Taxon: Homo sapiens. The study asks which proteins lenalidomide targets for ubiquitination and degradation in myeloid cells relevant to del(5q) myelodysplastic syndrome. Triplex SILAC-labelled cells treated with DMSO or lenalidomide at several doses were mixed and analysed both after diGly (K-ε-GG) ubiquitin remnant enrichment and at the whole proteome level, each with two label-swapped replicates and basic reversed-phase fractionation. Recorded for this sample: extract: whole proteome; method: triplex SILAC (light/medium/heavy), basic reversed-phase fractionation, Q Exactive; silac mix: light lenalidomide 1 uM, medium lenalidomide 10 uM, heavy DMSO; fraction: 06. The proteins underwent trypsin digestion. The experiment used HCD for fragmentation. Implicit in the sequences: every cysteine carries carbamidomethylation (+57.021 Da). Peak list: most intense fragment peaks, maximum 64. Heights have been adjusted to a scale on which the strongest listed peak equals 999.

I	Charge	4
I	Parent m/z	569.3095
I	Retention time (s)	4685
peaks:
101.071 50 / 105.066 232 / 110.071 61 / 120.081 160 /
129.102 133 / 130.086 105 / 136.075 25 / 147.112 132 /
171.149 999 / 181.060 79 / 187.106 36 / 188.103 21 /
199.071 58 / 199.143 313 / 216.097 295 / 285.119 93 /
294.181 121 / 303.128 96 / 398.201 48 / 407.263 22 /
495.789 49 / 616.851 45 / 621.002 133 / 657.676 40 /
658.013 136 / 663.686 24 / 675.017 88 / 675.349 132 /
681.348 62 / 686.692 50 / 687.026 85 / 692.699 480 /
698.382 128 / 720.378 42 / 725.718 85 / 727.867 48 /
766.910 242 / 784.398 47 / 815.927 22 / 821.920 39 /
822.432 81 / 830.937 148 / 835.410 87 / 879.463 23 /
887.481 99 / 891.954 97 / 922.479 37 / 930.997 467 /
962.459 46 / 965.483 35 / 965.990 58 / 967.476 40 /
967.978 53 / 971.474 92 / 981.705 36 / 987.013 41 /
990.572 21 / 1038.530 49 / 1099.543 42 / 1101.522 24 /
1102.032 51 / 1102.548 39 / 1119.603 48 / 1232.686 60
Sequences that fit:
  VVSQSLQHYLELGRQELFK [99%]
Precursor mass error: -3.5 ppm; Cleavages seen: 14 of 18; Protein: Ubiquitin conjugation factor E4 B (UBE4B, O95155); Position in protein: 624-642
Assigned peaks: 101.07 (Imm-Q), 110.07 (Imm-H), 120.08 (Imm-F), 129.10 (y1-H2O+), 130.09 (y1-NH3+), 136.08 (Imm-Y), 147.11 (y1+), 171.15 (a2+), 187.11 (internal-VS), 188.10 (internal-SQ-CO), 199.14 (b2+), 216.10 (internal-SQ), 285.12 (internal-SQS-H2O), 294.18 (y2+), 303.13 (internal-SQS), 407.26 (y3+), 495.79 (y8++), 616.85 (y10++), 621.00 (y15+++), 663.69 (y16+++), 692.70 (y17+++), 698.38 (y11++), 725.72 (y18+++), 766.91 (y12++), 822.43 (y13-NH3++), 830.94 (y13++), 879.46 (b8+), 887.48 (y14++), 922.48 (y15-NH3++), 931.00 (y15++), 990.57 (y8+), 1038.53 (y17++), 1119.60 (y9+), 1232.69 (y10+)